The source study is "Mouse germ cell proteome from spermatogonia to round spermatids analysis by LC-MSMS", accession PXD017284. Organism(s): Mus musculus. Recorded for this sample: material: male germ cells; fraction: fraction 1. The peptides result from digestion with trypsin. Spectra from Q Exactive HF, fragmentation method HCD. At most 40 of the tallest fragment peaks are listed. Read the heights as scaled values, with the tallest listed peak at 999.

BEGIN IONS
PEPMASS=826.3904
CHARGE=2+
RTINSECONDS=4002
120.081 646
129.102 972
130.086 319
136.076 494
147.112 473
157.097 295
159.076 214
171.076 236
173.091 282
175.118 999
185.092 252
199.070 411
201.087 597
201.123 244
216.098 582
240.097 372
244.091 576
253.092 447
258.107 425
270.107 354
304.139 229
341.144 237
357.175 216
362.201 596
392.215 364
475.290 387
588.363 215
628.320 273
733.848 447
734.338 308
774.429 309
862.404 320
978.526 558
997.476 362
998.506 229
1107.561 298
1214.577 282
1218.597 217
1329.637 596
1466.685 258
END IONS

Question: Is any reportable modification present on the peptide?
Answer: None to report.

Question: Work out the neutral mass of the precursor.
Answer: Result 1650.766 Da; calc: (m/z − 1.00728) × 2.

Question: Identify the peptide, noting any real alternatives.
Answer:
* ESAEQEGFADILSQK (confidence 0.99)

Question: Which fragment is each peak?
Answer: 147.11 y1, 362.20 y3, 475.29 y4, 588.36 y5, 774.43 y7, 978.53 y9, 1107.56 y10, 129.10 y1-H2O, 130.09 y1-NH3, 1218.60 y11-NH3, 199.07 b2-H2O, 270.11 b3-H2O, 120.08 immonium F